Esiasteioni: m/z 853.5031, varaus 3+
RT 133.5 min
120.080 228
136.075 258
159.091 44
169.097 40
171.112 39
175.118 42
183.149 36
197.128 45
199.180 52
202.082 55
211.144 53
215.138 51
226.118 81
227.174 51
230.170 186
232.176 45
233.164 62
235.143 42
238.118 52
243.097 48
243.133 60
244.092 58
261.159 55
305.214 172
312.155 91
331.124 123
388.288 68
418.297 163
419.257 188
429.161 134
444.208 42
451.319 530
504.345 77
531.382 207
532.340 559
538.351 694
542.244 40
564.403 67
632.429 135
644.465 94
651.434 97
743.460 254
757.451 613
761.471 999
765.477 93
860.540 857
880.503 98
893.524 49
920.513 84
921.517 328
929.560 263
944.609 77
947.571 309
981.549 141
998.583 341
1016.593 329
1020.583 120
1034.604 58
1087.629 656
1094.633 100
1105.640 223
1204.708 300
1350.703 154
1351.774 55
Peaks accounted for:
  451.32 y1
  538.35 y2
  651.43 y3
  765.48 y4
  880.50 y5
  981.55 y6
  1094.63 y7
  418.30 b1
  531.38 b2
  632.43 b3
  761.47 b4
  860.54 b5
  947.57 b6
  1034.60 b7
  1105.64 b8
  1204.71 b9
  1351.77 b10
  743.46 b4-H2O
  929.56 b6-H2O
  1016.59 b7-H2O
  1087.63 b8-H2O
  171.11 internal-AV
  197.13 internal-LT-H2O
  199.18 internal-IL-CO
  215.14 internal-LT
  227.17 internal-IL
  233.16 internal-FI-CO
  261.16 internal-FI
  331.12 internal-TDN
  444.21 internal-LTDN
  120.08 imm F
  305.21 tag ion
Call: [TMTpro]-LLTEVSSAVFILTDNISK[TMTpro] 99%
Error: +0.4 ppm
Share of listed intensity explained: 64%
Bond coverage: 17 of 17
Taxon: Mus musculus
Observed mass: 2557.487 Da
Residues whose order the peaks leave open: none

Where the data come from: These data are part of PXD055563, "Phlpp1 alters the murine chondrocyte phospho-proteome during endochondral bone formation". Sample from Mus musculus. Recorded for this sample: material: chondrocytes; extract: total protein (unenriched); fraction: 09. Cleavage enzyme: trypsin. Spectra from Orbitrap Fusion Lumos.